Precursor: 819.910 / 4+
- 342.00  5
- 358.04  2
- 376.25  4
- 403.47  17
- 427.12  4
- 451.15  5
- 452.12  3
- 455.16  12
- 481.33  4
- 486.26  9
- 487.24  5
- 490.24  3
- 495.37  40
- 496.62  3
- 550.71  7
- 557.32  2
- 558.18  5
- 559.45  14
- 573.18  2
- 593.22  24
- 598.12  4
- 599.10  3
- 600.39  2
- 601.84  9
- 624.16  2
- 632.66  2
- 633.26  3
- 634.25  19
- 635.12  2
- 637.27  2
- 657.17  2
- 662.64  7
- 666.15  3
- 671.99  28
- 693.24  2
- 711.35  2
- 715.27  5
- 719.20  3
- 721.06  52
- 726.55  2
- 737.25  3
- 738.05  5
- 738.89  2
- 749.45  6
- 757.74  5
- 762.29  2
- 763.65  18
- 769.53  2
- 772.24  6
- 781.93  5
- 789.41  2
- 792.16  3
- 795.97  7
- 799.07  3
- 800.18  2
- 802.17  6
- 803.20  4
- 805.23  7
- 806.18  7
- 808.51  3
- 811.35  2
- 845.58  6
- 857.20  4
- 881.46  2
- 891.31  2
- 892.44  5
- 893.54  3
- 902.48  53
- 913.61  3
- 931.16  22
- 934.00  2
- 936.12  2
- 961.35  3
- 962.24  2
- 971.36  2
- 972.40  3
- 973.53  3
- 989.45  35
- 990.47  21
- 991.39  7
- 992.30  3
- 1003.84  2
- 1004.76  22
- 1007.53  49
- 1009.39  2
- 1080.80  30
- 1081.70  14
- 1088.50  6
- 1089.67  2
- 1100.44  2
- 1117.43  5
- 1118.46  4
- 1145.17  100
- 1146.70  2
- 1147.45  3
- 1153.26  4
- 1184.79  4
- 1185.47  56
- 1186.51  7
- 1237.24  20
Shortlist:
* (tmt)-FIIDGWHEMDSQNPLFQPSPAM(ox)NK(tmt), 0.99
PTMs: a TMT 6/10/11-plex tag on the N-terminus, oxidation on M22 and a TMT 6/10/11-plex tag on K24; Chemical formula: C142[13C]8H224N34[15N]2O42S2; Calculated monoisotopic mass: 3275.6149 Da; Bonds covered: 7 of 23; Residues the ladder does not order: F1-D10, S11-F16, P20-A21, M22-N23
Annotated peaks:
| m/z | ion |
|---|---|
| 376.25 | y1 |
| 403.47 | y5++ |
| 495.37 | y7++ |
| 559.45 | y8++ |
| 637.27 | y3 |
| 892.44 | y6 |
| 893.54 | y6 13C |
| 902.48 | y14++ |
| 989.45 | y7 |
| 990.47 | y7 13C |
| 1080.80 | b16++ |

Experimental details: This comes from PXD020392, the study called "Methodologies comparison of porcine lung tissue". Species of origin: Sus scrofa domesticus. The protease used was trypsin. How were the spectra acquired? On Orbitrap Fusion Lumos, using CID. The fragment scans are low resolution (about ±0.5 m/z).